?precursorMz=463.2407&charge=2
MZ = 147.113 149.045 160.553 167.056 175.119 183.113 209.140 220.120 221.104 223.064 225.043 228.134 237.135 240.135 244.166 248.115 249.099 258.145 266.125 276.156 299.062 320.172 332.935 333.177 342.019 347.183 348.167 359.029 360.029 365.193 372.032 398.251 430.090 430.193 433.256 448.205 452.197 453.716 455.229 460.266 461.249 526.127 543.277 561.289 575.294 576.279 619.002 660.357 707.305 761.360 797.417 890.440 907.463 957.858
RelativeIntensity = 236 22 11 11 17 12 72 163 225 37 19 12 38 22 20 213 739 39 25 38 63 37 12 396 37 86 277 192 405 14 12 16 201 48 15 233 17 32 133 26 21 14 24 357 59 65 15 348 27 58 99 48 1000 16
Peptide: QHVIDGEK, 99%
Elemental formula: C39H64N12O14
Matched intensity: 55%
Protein match: Proliferation-associated protein 2G4 (Pa2g4, P50580)
Peak labels:
  249.099 b2-NH3
  333.177 y3
  561.289 y5
  660.357 y6
  348.167 b3-NH3
  147.113 y1
  448.205 y4
  248.115 b2-H2O
  797.417 y7
  347.183 b3-H2O
  209.140 internal HV-CO
  576.279 b5-NH3
  575.294 b5-H2O
  761.360 b7-H2O
  430.193 y4-H2O
  258.145 y2-H2O
  237.135 internal HV
  276.156 y2
  460.266 b4-H2O
  266.125 b2
  543.277 y5-H2O
  461.249 b4-NH3
  365.193 b3

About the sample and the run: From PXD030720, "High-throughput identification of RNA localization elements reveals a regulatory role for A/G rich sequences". Taxon: Mus musculus. Sample details: material: RNA pull-down eluate from differentiated neuronal cell lysate; extract: desthiobiotinylated RNA affinity purification. The protease used was trypsin. MS used: Q Exactive HF. Note that fragments of known charge are reported as if singly charged.